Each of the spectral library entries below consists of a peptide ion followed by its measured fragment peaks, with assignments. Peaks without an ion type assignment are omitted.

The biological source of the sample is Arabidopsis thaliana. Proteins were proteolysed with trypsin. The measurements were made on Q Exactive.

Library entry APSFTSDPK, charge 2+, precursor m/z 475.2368
70.07 (488) "imm P"; 84.08 (256) "imm K-NH3"; 101.11 (37) "imm K"; 120.08 (92) "imm F"; 129.10 (369) "y1-H2O"; 130.09 (46) "y1-NH3"; 141.10 (223) "a2"; 147.11 (214) "y1"; 169.10 (154) "b2"; 226.16 (112) "y2-H2O"
244.17 (1000) "y2"; 256.13 (60) "b3"; 375.20 (31) "a4"; 403.20 (34) "b4"; 439.72 (65) "y8++"; 547.28 (54) "y5"; 635.27 (104) "int. PSFTSD"; 694.34 (32) "y6"; 706.31 (44) "b7"; 781.37 (104) "y7"
Confidence in the match: 0.99

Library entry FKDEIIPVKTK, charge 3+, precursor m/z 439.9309
102.06 (82) "imm E"; 120.08 (394) "imm F"; 129.10 (1000) "y1-H2O"; 130.09 (141) "y1-NH3"; 147.11 (145) "y1"; 230.15 (70) "y2-H2O"; 248.16 (99) "y2"; 276.17 (90) "b2"; 286.69 (321) "y5++"; 325.22 (89) "int. PVK"
358.16 (84) "int. DEI"; 358.25 (77) "y3-H2O"; 376.26 (169) "y3"; 426.27 (94) "int. PVKT"; 475.32 (106) "y4"; 486.26 (115) "int. KDEI"; 520.24 (151) "b4"; 572.38 (963) "y5"; 615.32 (89) "b5-H2O"; 633.32 (369) "b5"
Confidence in the match: 0.99